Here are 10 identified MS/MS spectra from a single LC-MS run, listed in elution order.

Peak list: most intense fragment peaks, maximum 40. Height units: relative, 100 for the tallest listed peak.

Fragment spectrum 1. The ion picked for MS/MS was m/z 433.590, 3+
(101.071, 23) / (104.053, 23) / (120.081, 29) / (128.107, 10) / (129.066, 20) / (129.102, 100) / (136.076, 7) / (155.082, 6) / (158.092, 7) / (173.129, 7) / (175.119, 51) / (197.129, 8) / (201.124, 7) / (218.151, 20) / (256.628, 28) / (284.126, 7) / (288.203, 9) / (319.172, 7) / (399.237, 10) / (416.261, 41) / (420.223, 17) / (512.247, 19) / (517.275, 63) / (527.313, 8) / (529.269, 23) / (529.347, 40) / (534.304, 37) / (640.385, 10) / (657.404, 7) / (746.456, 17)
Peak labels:
175.119,y1
288.203,y2
416.261,y3
529.347,y4
657.404,y5
529.269,b4
158.092,y1-NH3
399.237,y3-NH3
512.247,b4-NH3
256.628,b4-NH3++
101.071,Imm-Q
Candidate sequences: {"KREDLQLQIR": 0.99}
PTMs: none | Calculated mass: 1297.7466 Da | Bonds covered: 6 of 9 | Source protein: Importin subunit alpha (BN1205_056000, A0A0F7UQ95) | Residues: 22-31 | Residues the ladder does not order: K1-D4

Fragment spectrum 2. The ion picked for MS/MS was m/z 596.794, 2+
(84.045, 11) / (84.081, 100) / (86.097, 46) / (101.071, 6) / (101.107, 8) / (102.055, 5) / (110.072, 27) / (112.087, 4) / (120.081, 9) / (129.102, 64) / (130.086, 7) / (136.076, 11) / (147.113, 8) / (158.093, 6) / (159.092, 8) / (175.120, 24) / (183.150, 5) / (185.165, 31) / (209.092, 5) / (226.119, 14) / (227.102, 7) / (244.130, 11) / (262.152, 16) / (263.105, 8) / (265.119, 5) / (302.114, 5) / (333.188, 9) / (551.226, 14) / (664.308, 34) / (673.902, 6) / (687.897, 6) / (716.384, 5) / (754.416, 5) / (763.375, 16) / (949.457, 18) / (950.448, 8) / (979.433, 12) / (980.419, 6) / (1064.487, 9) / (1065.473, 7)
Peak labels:
175.120,y1
262.152,y2
551.226,y4
664.308,y5
763.375,y6
949.457,y7
1064.487,y8
244.130,b2
158.093,y1-NH3
226.119,b2-H2O
227.102,b2-NH3
101.107,a1
84.045,Imm-E-H2O
84.081,Imm-K-NH3
86.097,Imm-L/I
102.055,Imm-E
112.087,Imm-R-NH3
159.092,Imm-W
Candidate sequences: {"KDWVLC(+57.02)ESR": 0.99}
PTMs: carbamidomethylation on C6 | Calculated mass: 1191.5706 Da | Bonds covered: 7 of 8 | Residues the ladder does not order: C6-E7

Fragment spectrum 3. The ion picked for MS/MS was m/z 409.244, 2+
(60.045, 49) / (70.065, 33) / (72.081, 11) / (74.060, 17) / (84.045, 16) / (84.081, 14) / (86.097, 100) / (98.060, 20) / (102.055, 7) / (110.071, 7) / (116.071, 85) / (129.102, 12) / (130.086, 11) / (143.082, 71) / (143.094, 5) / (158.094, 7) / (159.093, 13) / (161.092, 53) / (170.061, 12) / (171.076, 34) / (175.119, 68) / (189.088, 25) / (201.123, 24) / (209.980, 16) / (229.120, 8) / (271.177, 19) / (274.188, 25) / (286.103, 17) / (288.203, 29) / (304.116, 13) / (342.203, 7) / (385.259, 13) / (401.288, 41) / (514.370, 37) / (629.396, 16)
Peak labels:
175.119,y1
288.203,y2
401.288,y3
514.370,y4
629.396,y5
189.088,b2
304.116,b3
158.094,y1-NH3
271.177,y2-NH3
171.076,b2-H2O
286.103,b3-H2O
60.045,a1
161.092,a2
201.123,int. DL-CO
229.120,int. DL
342.203,int. DLL
74.060,Imm-T
86.097,Imm-L/I
Candidate sequences: {"STDLLIR": 0.98}
PTMs: none | Calculated mass: 816.4705 Da | Bonds covered: 5 of 6 | Residues the ladder does not order: S1-T2

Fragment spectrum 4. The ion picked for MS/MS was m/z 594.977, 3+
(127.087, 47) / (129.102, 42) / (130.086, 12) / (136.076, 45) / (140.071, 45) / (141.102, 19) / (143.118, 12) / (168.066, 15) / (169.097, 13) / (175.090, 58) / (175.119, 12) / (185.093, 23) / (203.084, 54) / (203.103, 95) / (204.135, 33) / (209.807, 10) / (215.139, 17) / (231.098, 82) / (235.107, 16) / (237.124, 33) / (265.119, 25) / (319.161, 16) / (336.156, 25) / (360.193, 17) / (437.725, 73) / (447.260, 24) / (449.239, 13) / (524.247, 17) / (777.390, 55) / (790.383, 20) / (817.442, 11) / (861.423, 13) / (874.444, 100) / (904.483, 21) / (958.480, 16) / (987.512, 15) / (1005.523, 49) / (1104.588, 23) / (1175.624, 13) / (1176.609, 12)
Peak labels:
204.135,y2
319.161,y3
447.260,y4
817.442,y7
904.483,y8
1005.523,y9
1104.588,y10
1175.624,y11
231.098,b2
129.102,y1-H2O
130.086,y1-NH3
987.512,y9-H2O
203.103,a2
336.156,int. TYA
449.239,int. LTYA
136.076,Imm-Y
Candidate sequences: {"TELTYAVTSEQIKDGK": 0.99}
PTMs: none | Calculated mass: 1781.9047 Da | Bonds covered: 9 of 15 | Source protein: acid phosphatase (BN1205_070530, A0A0F7VDV9) | Residues: 144-159 | Residues the ladder does not order: T1-E2, L3-Y5, E10-I12, G15-K16

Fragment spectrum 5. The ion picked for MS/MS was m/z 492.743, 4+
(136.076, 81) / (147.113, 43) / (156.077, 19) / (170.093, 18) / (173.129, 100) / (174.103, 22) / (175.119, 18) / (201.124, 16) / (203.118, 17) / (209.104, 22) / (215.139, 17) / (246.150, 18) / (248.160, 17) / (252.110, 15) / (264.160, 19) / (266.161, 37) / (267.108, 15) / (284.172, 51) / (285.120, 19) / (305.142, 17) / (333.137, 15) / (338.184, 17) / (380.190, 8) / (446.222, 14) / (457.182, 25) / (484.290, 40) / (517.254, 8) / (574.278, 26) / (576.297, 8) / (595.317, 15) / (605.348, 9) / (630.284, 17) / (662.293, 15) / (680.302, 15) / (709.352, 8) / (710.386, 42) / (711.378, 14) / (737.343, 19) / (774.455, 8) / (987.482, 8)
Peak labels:
147.113,y1
284.172,y2
484.290,y4
710.386,y6
987.482,y8
266.161,y2-H2O
595.317,y5-H2O
285.120,b4-H2O
338.184,int. SIH
136.076,Imm-Y
Candidate sequences: {"GGTSIEDIAHNYPESIHK": 0.90}
PTMs: none | Calculated mass: 1966.9385 Da | Bonds covered: 5 of 17 | Source protein: Succinate--CoA ligase [ADP-forming] subunit beta, mitochondrial (BN1205_093800, A0A0F7V455) | Residues: 217-234 | Residues the ladder does not order: G1-H10, N11-Y12, P13-E14, S15-I16

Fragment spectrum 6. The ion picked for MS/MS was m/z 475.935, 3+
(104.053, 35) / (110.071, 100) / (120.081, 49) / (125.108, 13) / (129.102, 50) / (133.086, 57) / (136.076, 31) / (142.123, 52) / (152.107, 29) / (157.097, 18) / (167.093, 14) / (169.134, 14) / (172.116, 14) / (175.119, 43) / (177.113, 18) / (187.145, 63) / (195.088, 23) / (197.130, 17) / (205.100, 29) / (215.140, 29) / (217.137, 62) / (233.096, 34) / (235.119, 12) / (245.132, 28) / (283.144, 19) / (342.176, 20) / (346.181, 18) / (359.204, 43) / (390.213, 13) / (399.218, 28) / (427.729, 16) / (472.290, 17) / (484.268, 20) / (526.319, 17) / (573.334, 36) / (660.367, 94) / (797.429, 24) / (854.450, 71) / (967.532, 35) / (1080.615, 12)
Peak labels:
175.119,y1
359.204,y3
472.290,y4
573.334,y5
660.367,y6
797.429,y7
399.218,y7++
854.450,y8
427.729,y8++
967.532,y9
484.268,y9++
1080.615,y10
215.140,b2
346.181,b3
342.176,y3-NH3
390.213,y7-H2O++
197.130,b2-H2O
187.145,a2
167.093,int. GH-CO
195.088,int. GH
205.100,int. TM-CO
217.137,int. ML-CO
233.096,int. TM
245.132,int. ML
104.053,Imm-M
110.071,Imm-H
Candidate sequences: {"LTMLLGHSTLPSR": 0.99}
PTMs: none | Calculated mass: 1424.7810 Da | Bonds covered: 10 of 12 | Source protein: Eukaryotic translation initiation factor 3 subunit 10, putative (BN1205_047740, B9PUT9) | Residues: 385-397 | Residues the ladder does not order: L1-T2, P11-S12

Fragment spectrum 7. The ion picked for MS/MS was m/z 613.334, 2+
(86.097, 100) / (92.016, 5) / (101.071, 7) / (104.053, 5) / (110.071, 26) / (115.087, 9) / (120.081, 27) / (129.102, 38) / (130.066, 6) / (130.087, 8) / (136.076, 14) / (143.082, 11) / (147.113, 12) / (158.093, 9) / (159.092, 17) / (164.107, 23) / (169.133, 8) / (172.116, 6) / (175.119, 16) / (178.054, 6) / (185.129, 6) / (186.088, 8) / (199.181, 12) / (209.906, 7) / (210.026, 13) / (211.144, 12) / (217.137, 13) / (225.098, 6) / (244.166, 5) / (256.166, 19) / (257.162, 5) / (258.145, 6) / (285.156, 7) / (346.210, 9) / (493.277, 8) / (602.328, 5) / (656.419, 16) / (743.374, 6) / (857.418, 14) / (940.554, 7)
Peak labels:
147.113,y1
346.210,y3
493.277,y4
743.374,y6
857.418,y7
143.082,b2
256.166,b3
129.102,y1-H2O
130.087,y1-NH3
257.162,y2-H2O
258.145,y2-NH3
115.087,a2
185.129,int. AL
86.097,Imm-L/I
101.071,Imm-Q
120.081,Imm-F
136.076,Imm-Y
Candidate sequences: {"AALLNSYFAQK": 0.99}
PTMs: none | Calculated mass: 1224.6503 Da | Bonds covered: 7 of 10 | Residues the ladder does not order: S6-Y7, A9-Q10

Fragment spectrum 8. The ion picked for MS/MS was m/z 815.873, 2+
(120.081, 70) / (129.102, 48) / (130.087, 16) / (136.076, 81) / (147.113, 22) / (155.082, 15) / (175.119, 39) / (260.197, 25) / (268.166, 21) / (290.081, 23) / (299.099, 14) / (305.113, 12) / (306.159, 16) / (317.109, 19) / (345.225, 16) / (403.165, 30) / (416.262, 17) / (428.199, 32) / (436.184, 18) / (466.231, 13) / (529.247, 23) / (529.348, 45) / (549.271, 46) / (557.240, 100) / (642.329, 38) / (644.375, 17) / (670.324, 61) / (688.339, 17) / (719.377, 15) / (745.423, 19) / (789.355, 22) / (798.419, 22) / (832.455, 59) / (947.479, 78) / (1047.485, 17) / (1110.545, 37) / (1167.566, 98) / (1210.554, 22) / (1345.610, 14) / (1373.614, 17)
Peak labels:
175.119,y1
345.225,y3
416.262,y4
529.348,y5
644.375,y6
745.423,y7
832.455,y8
947.479,y9
1110.545,y10
1167.566,y11
317.109,b4
299.099,b4-H2O
120.081,Imm-F
136.076,Imm-Y
Candidate sequences: {"SDGGFGYDSTDLAAVR": 0.99}
PTMs: none | Calculated mass: 1629.7271 Da | Bonds covered: 11 of 15 | Residues the ladder does not order: S1-G4, A14-V15

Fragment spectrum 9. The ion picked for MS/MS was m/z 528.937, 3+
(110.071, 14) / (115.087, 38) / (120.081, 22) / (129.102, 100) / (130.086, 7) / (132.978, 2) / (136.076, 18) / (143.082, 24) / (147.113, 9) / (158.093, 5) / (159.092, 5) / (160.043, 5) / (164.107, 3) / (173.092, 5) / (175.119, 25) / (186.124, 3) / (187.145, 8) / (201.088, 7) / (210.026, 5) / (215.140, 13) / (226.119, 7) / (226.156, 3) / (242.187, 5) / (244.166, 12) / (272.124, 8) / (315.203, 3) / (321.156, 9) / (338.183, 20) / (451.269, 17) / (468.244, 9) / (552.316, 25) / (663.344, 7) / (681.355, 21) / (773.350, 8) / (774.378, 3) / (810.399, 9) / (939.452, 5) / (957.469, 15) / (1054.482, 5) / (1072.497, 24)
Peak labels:
175.119,y1
338.183,y2
451.269,y3
552.316,y4
681.355,y5
810.399,y6
957.469,y7
1072.497,y8
143.082,b2
272.124,b3
158.093,y1-NH3
321.156,y2-NH3
663.344,y5-H2O
939.452,y7-H2O
1054.482,y8-H2O
115.087,a2
173.092,int. AE-CO
187.145,int. TL-CO
201.088,int. AE
215.140,int. TL
242.187,int. LK
120.081,Imm-F
136.076,Imm-Y
Candidate sequences: {"AAELKDFEETLYR": 0.99}
PTMs: none | Calculated mass: 1583.7831 Da | Bonds covered: 10 of 12 | Source protein: serine--tRNA ligase (BN1205_000670, B6KHT7) | Residues: 219-231 | Residues the ladder does not order: L4-K5

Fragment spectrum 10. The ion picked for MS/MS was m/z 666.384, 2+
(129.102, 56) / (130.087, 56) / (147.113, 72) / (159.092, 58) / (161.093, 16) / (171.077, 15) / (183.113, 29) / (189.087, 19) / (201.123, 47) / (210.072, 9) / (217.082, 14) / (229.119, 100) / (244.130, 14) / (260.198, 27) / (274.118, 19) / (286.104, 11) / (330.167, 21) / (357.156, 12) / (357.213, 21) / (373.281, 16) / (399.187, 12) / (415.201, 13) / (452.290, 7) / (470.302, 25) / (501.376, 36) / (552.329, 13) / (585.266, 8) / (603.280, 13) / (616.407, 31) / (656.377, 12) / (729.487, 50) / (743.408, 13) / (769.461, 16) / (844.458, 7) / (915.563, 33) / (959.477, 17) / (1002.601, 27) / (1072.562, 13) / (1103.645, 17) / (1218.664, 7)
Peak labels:
147.113,y1
260.198,y2
373.281,y3
501.376,y4
616.407,y5
729.487,y6
915.563,y7
1002.601,y8
1103.645,y9
552.329,y9++
1218.664,y10
229.119,b2
330.167,b3
603.280,b5
959.477,b8
1072.562,b9
129.102,y1-H2O
130.087,y1-NH3
399.187,b4-H2O
585.266,b5-H2O
201.123,a2
161.093,int. TS-CO
171.077,int. TS-H2O
189.087,int. TS
217.082,int. DT
244.130,int. DK
274.118,int. SW
357.213,int. LDK
415.201,int. WLD
159.092,Imm-W
Candidate sequences: {"IDTSWLDKLIK": 0.99}
PTMs: none | Calculated mass: 1330.7497 Da | Bonds covered: 10 of 10 | Residues the ladder does not order: none

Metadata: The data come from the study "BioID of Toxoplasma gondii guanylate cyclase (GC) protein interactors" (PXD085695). Sample source (organism): Toxoplasma gondii RH. Recorded for this sample: strain: RH; material: tachyzoites (purified from human foreskin fibroblasts); treatment: biotin 160 µM; time: 18 h; medium: D10 medium on human foreskin fibroblasts; extract: streptavidin pull-down of biotinylated proteins, on-bead trypsin digest. Peptides were produced with trypsin as the protease. Spectra from Q Exactive.